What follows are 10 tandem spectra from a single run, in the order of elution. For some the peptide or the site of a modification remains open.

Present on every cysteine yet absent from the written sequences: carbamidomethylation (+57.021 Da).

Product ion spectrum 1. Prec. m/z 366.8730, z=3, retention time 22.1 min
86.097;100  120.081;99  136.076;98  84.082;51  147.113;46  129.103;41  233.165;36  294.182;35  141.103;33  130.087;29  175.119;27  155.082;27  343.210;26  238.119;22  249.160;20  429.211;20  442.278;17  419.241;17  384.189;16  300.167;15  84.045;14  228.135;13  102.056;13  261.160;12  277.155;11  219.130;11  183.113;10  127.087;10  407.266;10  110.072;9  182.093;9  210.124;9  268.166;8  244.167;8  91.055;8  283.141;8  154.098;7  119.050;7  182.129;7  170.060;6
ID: no confident match
Measured neutral mass: 1097.597 Da

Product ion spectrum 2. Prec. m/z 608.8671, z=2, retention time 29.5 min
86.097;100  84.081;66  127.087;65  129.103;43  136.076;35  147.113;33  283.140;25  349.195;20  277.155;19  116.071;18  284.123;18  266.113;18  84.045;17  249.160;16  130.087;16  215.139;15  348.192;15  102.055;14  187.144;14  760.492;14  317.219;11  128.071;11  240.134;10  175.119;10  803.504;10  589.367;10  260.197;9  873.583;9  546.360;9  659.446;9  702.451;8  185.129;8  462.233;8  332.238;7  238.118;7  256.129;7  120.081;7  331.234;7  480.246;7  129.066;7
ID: none found
Measured neutral mass: 1215.720 Da

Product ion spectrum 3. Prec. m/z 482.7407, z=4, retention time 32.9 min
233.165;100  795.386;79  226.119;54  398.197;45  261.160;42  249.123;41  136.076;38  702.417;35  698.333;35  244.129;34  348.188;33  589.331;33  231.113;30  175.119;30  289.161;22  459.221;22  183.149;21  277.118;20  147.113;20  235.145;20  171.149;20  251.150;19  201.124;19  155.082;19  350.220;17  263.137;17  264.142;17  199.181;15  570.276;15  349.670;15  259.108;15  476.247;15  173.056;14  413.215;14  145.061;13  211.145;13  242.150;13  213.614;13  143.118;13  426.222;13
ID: DGVEFEVDKIPGAGSHGGR isolated at M+1 - 0.90
Molecular formula: C82H127N25O29
Intensity explained: 36%
Measured neutral mass: 1926.934 Da (M+1 peak)
What each peak is:
145.061: a2
173.056: b2
175.119: y1
213.614: y4++
226.119: PGA internal
244.129: a3
289.161: y3
349.670: y8++
398.197: y9++
426.222: y4
570.276: y6
698.333: y8
795.386: y9

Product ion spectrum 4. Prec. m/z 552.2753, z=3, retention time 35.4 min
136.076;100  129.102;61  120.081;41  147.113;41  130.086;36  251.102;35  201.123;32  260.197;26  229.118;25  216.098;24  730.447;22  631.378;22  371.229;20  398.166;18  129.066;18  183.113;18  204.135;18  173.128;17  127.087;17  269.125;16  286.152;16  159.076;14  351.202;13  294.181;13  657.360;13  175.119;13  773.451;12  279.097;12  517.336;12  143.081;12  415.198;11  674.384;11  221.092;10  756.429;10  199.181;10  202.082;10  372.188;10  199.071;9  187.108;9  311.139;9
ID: IDYGTNSMVNK(carb)EIK - 0.35; or anything else - 0.65
Measured neutral mass: 1653.804 Da
What each peak is:
129.102: y1-H2O
130.086: y1-NH3
136.076: Imm-Y
147.113: y1
201.123: a2
229.118: b2
260.197: y2
371.229: y3-H2O
657.360: y5-NH3
674.384: y5
756.429: y6-NH3
773.451: y6

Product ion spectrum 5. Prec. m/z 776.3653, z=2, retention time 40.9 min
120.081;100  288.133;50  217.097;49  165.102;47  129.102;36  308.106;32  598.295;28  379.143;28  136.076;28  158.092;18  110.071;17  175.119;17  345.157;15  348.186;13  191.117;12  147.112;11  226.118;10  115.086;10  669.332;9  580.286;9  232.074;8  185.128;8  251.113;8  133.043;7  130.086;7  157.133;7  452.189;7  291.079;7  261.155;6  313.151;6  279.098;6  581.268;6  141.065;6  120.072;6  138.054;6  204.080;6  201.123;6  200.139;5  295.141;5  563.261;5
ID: FCALIDYAPH(ox)SNK - 0.40; or FCALIDYAP(ox)HSNK - 0.35; or anything else - 0.25
Measured neutral mass: 1550.716 Da
What each peak is under the best match:
110.071: Imm-H
120.081: Imm-F
129.102: y1-H2O
130.086: y1-NH3
133.043: Imm-C(cam)
136.076: Imm-Y
147.112: y1
157.133: AL-CO internal
185.128: AL internal
204.080: CA-CO internal
232.074: CA internal
251.113: PH(ox) internal
261.155: y2
279.098: DY internal
308.106: b2
345.157: CAL internal
348.186: y3
379.143: b3
452.189: PH(ox)SN internal
580.286: y5-H2O
581.268: y5-NH3
598.295: y5
669.332: y6

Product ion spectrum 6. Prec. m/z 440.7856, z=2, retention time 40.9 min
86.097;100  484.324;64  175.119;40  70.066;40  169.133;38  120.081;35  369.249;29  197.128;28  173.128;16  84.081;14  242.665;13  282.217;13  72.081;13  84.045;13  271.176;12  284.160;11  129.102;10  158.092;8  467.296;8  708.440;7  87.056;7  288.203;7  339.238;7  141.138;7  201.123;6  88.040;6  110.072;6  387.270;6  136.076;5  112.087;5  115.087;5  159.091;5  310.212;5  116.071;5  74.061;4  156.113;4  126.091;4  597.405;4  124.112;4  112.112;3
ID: T(-h2o)ISLPVLR - 0.85; or anything else - 0.15
Molecular formula: C41H73N11O10
Intensity explained: 69%
Measured neutral mass: 879.557 Da
What each peak is:
70.066: Imm-P
72.081: Imm-V
86.097: Imm-L/I
112.087: Imm-R-NH3
158.092: y1-NH3
169.133: a2
173.128: IS-CO internal
175.119: y1
197.128: b2
201.123: IS internal
242.665: y4++
271.176: y2-NH3
284.160: b3
288.203: y2
310.212: LPV internal
387.270: y3
467.296: y4-NH3
484.324: y4
597.405: y5

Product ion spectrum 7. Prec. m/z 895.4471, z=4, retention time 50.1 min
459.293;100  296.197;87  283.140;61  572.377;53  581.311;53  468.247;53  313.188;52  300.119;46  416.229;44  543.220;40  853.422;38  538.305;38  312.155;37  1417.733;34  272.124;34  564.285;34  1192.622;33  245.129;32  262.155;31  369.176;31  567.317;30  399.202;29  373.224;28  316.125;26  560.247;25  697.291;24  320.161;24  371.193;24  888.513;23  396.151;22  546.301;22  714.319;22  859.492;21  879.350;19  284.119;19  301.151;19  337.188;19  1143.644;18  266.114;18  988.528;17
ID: VGDPVVISPDVTNEQAKDM(ox)FPQGFETADLPSKK isolated at M+3 - 0.85; or anything else - 0.15
Molecular formula: C157H247N39O54S
Intensity explained: 50%
Measured neutral mass: 3577.759 Da (M+3 peak)
What each peak is:
272.124: b3
283.140: PQG internal
296.197: PVV internal
300.119: SPD internal
312.155: DPV internal
313.188: PSK internal
369.176: b4
459.293: y4
468.247: b5
567.317: b6
572.377: y5
859.492: y8
988.528: y9
1192.622: y11
1417.733: y13

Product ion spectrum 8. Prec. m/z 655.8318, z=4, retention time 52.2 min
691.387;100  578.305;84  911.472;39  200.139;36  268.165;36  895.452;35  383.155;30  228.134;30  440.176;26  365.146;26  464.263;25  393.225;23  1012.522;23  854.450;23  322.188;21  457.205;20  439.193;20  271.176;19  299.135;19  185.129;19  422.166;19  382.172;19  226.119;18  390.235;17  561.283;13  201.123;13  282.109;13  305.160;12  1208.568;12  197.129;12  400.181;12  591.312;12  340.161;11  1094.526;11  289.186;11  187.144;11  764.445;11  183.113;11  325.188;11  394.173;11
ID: AKAPVQAHFGELDN(deam)FVGFSDVTAAK - 0.50; or AKAPVQ(deam)AHFGELDNFVGFSDVTAAK - 0.10; or anything else - 0.40
Measured neutral mass: 2619.298 Da
What each peak is under the best match:
183.113: b2-NH3
200.139: b2
201.123: y2-NH3
271.176: b3
289.186: y3
325.188: b7-NH3++
390.235: y4
393.225: b8-H2O++
895.452: y9

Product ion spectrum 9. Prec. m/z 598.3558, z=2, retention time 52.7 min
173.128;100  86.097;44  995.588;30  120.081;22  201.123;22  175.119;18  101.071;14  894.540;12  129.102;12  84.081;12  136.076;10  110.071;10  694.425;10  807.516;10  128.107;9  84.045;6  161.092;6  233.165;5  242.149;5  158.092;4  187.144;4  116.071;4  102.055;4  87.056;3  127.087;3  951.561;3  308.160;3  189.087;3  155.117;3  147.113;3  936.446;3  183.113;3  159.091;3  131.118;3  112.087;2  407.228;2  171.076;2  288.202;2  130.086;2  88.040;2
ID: TVTSLD(-h2o)LPVLR - 0.85; or anything else - 0.15
Molecular formula: C54H94N14O16
Intensity explained: 65%
Measured neutral mass: 1194.697 Da
What each peak is:
86.097: Imm-L/I
112.087: Imm-R-NH3
158.092: y1-NH3
161.092: TS-CO internal
171.076: TS-H2O internal
173.128: a2
175.119: y1
183.113: b2-H2O
189.087: TS internal
201.123: b2
288.202: y2
308.160: D(-h2o)LP internal
407.228: D(-h2o)LPV internal
694.425: y6
807.516: y7
894.540: y8
995.588: y9

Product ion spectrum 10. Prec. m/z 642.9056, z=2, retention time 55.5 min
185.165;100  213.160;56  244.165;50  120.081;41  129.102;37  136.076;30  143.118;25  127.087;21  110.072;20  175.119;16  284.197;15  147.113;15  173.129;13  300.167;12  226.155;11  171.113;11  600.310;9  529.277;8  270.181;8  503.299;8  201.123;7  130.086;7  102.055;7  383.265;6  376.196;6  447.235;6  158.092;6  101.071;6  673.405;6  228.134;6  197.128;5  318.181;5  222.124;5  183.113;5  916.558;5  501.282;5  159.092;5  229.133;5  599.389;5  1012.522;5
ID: IVIGLFGK(carb)AVPK - 0.25; or anything else - 0.75
Measured neutral mass: 1283.797 Da
What each peak is:
120.081: Imm-F
129.102: y1-H2O
130.086: y1-NH3
143.118: IG-CO internal
147.113: y1
171.113: IG internal
185.165: a2
197.128: VP internal
213.160: b2
226.155: y2-H2O
244.165: y2
270.181: VIG internal
284.197: IGL internal
300.167: GK(carb)A internal
318.181: GLF internal
376.196: FGK(carb) internal
383.265: b4
447.235: FGK(carb)A internal

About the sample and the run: Proteins were proteolysed with trypsin. Precursor fragmentation: HCD.